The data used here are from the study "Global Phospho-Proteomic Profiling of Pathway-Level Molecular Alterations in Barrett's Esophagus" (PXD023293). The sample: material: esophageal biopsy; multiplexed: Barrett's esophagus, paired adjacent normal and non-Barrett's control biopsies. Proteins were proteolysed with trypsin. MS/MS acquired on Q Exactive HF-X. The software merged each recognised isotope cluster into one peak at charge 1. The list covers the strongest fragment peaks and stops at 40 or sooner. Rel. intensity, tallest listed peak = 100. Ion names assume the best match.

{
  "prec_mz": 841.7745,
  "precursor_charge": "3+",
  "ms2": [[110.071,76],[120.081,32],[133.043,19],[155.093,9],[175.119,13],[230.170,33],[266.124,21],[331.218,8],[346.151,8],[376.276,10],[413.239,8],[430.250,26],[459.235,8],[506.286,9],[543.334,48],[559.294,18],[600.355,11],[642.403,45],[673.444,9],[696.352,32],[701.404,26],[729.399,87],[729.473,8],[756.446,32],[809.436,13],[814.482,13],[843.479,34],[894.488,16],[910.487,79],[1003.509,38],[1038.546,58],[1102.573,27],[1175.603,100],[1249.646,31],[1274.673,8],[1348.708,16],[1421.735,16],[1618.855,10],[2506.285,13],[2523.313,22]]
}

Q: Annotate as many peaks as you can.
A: 110.07 -> immonium H, 120.08 -> immonium F, 133.04 -> immonium C(cam), 175.12 -> y1, 230.17 -> whole tag, 266.12 -> int(HQ), 331.22 -> a1, 430.25 -> b2, 543.33 -> b3, 559.29 -> y5, 642.40 -> b4, 696.35 -> y6, 756.45 -> b5, 809.44 -> y7, 843.48 -> b6, 910.49 -> y8, 1003.51 -> b7, 1038.55 -> y9, 1102.57 -> b8, 1175.60 -> y10, 1249.65 -> b9, 1274.67 -> y11, 1348.71 -> b10, 1421.74 -> y12, 2523.31 -> parent

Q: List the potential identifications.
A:
  [TMT6plex]-EAIVNSC[Carbamidomethyl]VFVHQTLHQANAR, probability 99%

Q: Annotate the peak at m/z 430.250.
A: The ion observed at m/z 430.250 is b2. It represents the first 2 residues (EA), charge 1+.

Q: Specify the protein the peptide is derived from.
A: Cytoplasmic dynein 1 heavy chain 1 (DYNC1H1, Q14204), residues 3141 to 3160.

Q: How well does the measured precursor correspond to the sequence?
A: Taking 841.7744 as the calculated m/z, the error equals +0.1 ppm.